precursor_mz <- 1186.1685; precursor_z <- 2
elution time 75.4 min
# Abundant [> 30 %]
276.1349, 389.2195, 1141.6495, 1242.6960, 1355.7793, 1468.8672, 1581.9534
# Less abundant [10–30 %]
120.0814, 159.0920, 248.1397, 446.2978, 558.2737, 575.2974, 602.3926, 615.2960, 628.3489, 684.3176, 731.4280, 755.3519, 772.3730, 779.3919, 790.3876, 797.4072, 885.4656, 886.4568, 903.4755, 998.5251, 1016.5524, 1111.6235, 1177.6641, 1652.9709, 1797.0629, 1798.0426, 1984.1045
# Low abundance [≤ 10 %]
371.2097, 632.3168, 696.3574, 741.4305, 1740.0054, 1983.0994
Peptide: QFLWGSALLITPALEEGVTVVK
Chance of being right: 99%
Modifications: none
Formula: C112H179N25O31
Calculated monoisotopic mass: 2370.3199 Da
Precursor error: +1.1 ppm
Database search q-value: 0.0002
Species: Danio rerio
Order taken from the database: Q1-F2, P12-E15, G17-V18, T19-K22
Assigned peaks: Imm-F at 120.0814, Imm-W at 159.0920, a2 at 248.1397, b2 at 276.1349, b3-H2O at 371.2097, b3 at 389.2195, y4 at 446.2978, b4-NH3 at 558.2737, b4 at 575.2974, y6 at 602.3926, b5-NH3 at 615.2960, b5 at 632.3168, y7 at 731.4280, b7-H2O at 772.3730, b7 at 790.3876, b8-H2O at 885.4656, b8-NH3 at 886.4568, b8 at 903.4755, b9 at 1016.5524, b10-H2O at 1111.6235, y11 at 1141.6495, p-NH3(2+) at 1177.6641, y12 at 1242.6960, y13 at 1355.7793, y14 at 1468.8672, y15 at 1581.9534, y16 at 1652.9709, y17 at 1740.0054, y18 at 1797.0629, y19 at 1983.0994, y19 M+1 at 1984.1045

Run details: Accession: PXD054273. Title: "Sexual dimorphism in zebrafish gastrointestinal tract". Taxonomy: Danio rerio. Recorded for this sample: material: gastrointestinal tract. enzyme=trypsin. Spectra from Q Exactive HF, fragmentation method HCD.